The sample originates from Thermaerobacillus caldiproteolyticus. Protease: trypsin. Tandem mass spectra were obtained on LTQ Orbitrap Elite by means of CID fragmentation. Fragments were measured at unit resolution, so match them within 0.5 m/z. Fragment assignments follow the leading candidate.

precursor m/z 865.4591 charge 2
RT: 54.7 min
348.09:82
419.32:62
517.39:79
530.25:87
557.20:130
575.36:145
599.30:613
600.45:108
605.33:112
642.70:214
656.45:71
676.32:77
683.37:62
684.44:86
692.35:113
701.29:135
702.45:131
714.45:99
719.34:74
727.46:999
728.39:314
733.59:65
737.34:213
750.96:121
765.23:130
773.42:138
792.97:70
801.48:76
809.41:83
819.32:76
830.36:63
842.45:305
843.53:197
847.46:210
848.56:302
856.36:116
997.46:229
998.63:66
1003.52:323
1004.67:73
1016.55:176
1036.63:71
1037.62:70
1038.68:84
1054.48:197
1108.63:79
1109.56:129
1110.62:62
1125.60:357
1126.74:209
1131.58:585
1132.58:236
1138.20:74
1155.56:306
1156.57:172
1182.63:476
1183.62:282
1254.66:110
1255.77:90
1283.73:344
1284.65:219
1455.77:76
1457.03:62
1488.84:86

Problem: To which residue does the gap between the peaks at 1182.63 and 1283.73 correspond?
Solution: The spacing comes out at 101.10. That corresponds to threonine (T), residue mass 101.05.

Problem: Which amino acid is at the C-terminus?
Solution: Lysine (K).

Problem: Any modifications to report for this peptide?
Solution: No.

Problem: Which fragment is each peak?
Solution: 727.46: y6+, 1182.63: y11+, 1125.60: y10+, 1283.73: y12+, 1003.52: b10+, 728.39: y6+ M+1, 842.45: y7+, 1183.62: y11+ M+1, 1284.65: y12+ M+1, 1126.74: y10+ M+1, 843.53: y7+ M+1, 773.42: b8+, 856.36: prec-H2O++, 692.35: y13++, 605.33: b6+, 530.25: b5-H2O+, 684.44: b7-H2O+, 809.41: y15++, 348.09: b3+, 517.39: y4+, 1108.63: y10-NH3+, 1455.77: b14+, 1004.67: b10+ M+1, 419.32: a4+

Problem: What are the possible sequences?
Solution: {"IAYVTGPADDPINQKK": "99%"}

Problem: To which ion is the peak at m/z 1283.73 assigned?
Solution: Ion: y12+. m/z: 1283.73. Corresponds to the last 12 residues (TGPADDPINQKK), charge 1+.